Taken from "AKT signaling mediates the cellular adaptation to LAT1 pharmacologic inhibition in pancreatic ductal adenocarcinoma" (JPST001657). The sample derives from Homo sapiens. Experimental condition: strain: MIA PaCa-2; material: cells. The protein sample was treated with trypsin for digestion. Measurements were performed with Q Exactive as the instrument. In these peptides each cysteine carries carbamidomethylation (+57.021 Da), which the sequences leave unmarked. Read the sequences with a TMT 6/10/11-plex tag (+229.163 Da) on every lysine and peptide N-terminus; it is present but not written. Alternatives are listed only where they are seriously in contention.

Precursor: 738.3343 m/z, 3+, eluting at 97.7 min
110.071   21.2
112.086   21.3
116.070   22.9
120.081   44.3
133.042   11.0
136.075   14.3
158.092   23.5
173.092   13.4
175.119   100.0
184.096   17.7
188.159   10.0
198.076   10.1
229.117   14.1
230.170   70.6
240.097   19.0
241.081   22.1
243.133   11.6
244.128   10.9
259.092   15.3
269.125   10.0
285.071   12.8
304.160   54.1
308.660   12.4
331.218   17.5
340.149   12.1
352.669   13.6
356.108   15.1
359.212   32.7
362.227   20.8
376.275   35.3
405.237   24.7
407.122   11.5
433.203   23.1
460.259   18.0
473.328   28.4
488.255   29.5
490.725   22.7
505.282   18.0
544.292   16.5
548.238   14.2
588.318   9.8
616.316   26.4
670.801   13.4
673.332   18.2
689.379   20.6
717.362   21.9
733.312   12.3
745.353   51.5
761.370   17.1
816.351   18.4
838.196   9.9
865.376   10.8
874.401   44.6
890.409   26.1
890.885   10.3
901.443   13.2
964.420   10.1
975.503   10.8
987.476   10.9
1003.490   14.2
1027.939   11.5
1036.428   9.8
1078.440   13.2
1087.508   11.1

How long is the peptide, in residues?
Its length is 15 residues.

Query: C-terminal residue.
It is arginine (R).

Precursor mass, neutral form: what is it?
Taking the proton mass 1.00728 off the m/z and then multiplying by 3 gives 2211.981 Da.

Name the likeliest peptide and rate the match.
{"EEQEELMDFERDEER": "almost certain, 99%"}

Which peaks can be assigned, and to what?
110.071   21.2 ?
112.086   21.3 immonium R-NH3
116.070   22.9 ?
120.081   44.3 immonium F
133.042   11.0 ?
136.075   14.3 ?
158.092   23.5 y1-NH3+
173.092   13.4 ?
175.119   100.0 y1+
184.096   17.7 ?
188.159   10.0 ?
198.076   10.1 ?
229.117   14.1 ?
230.170   70.6 tag ion
240.097   19.0 ?
241.081   22.1 int(EE-H2O)
243.133   11.6 int(EL)
244.128   10.9 ?
259.092   15.3 int(EE)
269.125   10.0 ?
285.071   12.8 ?
304.160   54.1 y2+
308.660   12.4 ?
331.218   17.5 a1+
340.149   12.1 ?
352.669   13.6 y5++
356.108   15.1 ?
359.212   32.7 b1+
362.227   20.8 ?
376.275   35.3 ?
405.237   24.7 ?
407.122   11.5 ?
433.203   23.1 y3+
460.259   18.0 a2+
473.328   28.4 ?
488.255   29.5 b2+
490.725   22.7 y7++
505.282   18.0 ?
544.292   16.5 ?
548.238   14.2 y4+
588.318   9.8 a3+
616.316   26.4 b3+
670.801   13.4 ?
673.332   18.2 ?
689.379   20.6 ?
717.362   21.9 a4+
733.312   12.3 ?
745.353   51.5 b4+
761.370   17.1 ?
816.351   18.4 y6-NH3+
838.196   9.9 ?
865.376   10.8 ?
874.401   44.6 b5+
890.409   26.1 ?
890.885   10.3 b12++
901.443   13.2 ?
964.420   10.1 ?
975.503   10.8 ?
987.476   10.9 b6+
1003.490   14.2 ?
1027.939   11.5 ?
1036.428   9.8 ?
1078.440   13.2 y8-NH3+
1087.508   11.1 ?

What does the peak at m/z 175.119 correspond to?
Ion y1+ is the peak at m/z 175.119: the last residue (R), charge 1+.

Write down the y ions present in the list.
y1, y2, y3, y4, y5 and y7.